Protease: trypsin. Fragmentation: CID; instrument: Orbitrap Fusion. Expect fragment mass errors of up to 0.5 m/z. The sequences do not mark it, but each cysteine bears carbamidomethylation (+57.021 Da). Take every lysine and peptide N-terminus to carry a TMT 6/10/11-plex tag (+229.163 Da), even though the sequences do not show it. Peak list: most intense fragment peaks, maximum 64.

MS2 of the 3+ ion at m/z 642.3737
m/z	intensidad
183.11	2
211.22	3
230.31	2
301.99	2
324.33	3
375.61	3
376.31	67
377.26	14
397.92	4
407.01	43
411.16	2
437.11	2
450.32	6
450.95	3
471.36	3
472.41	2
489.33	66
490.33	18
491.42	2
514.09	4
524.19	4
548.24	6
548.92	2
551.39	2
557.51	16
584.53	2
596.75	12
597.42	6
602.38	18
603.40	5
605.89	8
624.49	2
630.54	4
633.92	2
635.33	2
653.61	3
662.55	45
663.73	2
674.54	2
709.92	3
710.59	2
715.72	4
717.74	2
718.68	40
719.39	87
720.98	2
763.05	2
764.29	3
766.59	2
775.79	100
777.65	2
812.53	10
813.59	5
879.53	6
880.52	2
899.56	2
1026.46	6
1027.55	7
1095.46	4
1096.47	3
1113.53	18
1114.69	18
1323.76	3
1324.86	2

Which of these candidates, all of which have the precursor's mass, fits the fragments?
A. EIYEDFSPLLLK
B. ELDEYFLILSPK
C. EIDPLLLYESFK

Chosen: A (EIYEDFSPLLLK). Count of matched b and y ions: 17 for A, 7 for B and 2 for C.

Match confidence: 99%
Fragment assignments: 376.31 y(1), 377.26 y(1) isotope, 407.01 y(5) 2+, 450.32 y(6) 2+, 471.36 y(2)-H2O, 489.33 y(2), 490.33 y(2) isotope, 548.24 b(7)-H2O 2+, 557.51 b(7) 2+, 596.75 b(8)-H2O 2+, 602.38 y(3), 603.40 y(3) isotope, 605.89 b(8) 2+, 635.33 b(3), 662.55 b(9) 2+, 709.92 b(10)-H2O 2+, 718.68 b(10) 2+ or y(10)-H2O 2+, 764.29 b(4), 766.59 b(11)-H2O 2+, 775.79 b(11) 2+, 812.53 y(5), 813.59 y(5) isotope, 879.53 b(5), 880.52 b(5) isotope, 899.56 y(6), 1026.46 b(6), 1095.46 b(7)-H2O, 1096.47 b(7)-H2O isotope, 1113.53 b(7), 1323.76 b(9), 1324.86 b(9) isotope